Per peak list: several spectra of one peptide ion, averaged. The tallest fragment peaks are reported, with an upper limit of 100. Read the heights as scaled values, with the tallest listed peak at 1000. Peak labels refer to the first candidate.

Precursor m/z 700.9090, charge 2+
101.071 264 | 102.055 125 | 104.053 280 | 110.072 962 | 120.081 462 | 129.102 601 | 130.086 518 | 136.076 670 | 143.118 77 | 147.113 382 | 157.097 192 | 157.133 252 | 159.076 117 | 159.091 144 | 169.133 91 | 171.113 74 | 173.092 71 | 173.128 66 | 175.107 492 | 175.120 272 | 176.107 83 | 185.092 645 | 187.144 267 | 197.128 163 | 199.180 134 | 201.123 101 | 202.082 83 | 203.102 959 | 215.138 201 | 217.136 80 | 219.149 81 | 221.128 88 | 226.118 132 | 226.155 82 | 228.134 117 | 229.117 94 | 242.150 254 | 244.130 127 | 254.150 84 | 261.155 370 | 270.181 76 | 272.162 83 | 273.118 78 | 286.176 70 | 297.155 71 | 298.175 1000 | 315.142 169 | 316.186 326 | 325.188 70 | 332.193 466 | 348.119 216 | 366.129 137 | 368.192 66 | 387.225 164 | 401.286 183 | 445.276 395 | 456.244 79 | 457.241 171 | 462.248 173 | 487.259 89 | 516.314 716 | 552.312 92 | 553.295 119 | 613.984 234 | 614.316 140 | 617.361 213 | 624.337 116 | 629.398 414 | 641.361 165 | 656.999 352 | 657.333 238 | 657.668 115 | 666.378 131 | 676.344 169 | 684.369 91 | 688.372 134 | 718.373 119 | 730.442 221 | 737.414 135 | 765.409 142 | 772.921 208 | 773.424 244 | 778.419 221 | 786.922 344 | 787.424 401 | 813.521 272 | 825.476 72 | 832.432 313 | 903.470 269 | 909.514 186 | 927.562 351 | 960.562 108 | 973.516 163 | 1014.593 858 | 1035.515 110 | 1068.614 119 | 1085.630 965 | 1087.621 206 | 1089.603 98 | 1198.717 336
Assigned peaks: 298.18 = b3-18 | 1085.63 = y11 | 203.10 = b2 | 1014.59 = y10 | 516.31 = y5 | 185.09 = b2-18 | 129.10 = y1-18 | 130.09 = y1-17 | 175.11 = a2 | 332.19 = y3 | 629.40 = y6 | 445.28 = y4 | 147.11 = y1 | 261.16 = y2 | 927.56 = y9 | 1198.72 = y12 | 316.19 = b3 | 813.52 = y8 | 187.14 = TI-28 internal | 215.14 = TI internal | 387.23 = b4 | 197.13 = TI-18 internal | 244.13 = y2-17 | 1068.61 = y11-17 | 159.08 = AS internal | 228.13 = NL internal | 254.15 = IAS-18 internal | 272.16 = IAS internal | 202.08 = SN internal | 176.11 = a2 isotope | 456.24 = b5-18 | 273.12 = ASN internal | 286.18 = TIA internal
First choice: TTIASNLAIALANK - 99%
Backbone bonds with an ion: 11 of 13; Stretches of unproven order: L7-A8

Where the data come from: organism=Escherichia coli. Fragmentation by HCD.